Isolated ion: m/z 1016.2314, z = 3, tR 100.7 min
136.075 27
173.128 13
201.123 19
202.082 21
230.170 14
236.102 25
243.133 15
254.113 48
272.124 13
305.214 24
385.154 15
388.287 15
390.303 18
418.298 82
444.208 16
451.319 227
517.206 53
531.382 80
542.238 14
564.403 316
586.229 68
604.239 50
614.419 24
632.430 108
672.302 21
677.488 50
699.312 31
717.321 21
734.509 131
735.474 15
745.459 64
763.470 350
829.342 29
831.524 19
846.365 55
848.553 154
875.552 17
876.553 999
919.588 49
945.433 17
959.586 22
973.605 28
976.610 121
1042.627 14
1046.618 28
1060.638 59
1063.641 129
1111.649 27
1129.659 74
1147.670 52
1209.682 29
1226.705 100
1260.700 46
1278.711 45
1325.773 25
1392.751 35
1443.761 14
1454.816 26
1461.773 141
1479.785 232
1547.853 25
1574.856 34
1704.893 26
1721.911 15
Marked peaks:
136.075: immonium Y
173.128: int. SI-CO
201.123: int. SI
202.082: int. NS
243.133: int. IE
254.113: int. PSS-H2O
272.124: int. PSS
305.214: cleaved tag
390.303: a1
418.298: b1
444.208: int. NSIE
451.319: y1
517.206: int. PSSMN
531.382: b2
564.403: y2
604.239: int. PSSMNS
614.419: b3-H2O
632.430: b3
677.488: y3
734.509: y4
735.474: a4
745.459: b4-H2O
763.470: b4
831.524: y5-NH3
848.553: y5
876.553: b5
919.588: y6
959.586: y7-NH3
973.605: b6
976.610: y7
1042.627: b7-H2O
1046.618: y8-NH3
1060.638: b7
1063.641: y8
1129.659: b8-H2O
1147.670: b8
1209.682: y9-NH3
1226.705: y9
1260.700: b9-H2O
1278.711: b9
1325.773: y10
1392.751: b10
1454.816: y11
1461.773: b11-H2O
1479.785: b11
1574.856: b12-H2O
1704.893: b13-NH3
1721.911: b13
Top hit: [+304.2071]-IITMLPSSMNSIEVYSGANGILK[+304.2071] - very high
Calculated mass: 3045.6740 Da; Error: -0.5 ppm; Intensity explained: 91%; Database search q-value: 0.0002; Protein: 3-hydroxyisobutyrate dehydrogenase, mitochondrial (Hibadh, P29266); Taxon: Rattus norvegicus

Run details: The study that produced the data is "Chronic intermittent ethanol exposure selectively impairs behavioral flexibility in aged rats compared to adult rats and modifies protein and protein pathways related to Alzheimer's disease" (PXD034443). Sampled organism(s): Rattus norvegicus. Recorded for this sample: material: hippocampus; time: aged (70 weeks old at start); tmt mix: ethanol gavage and water gavage rats; fraction: 21. enzyme=trypsin. The peptides were measured on Q Exactive HF.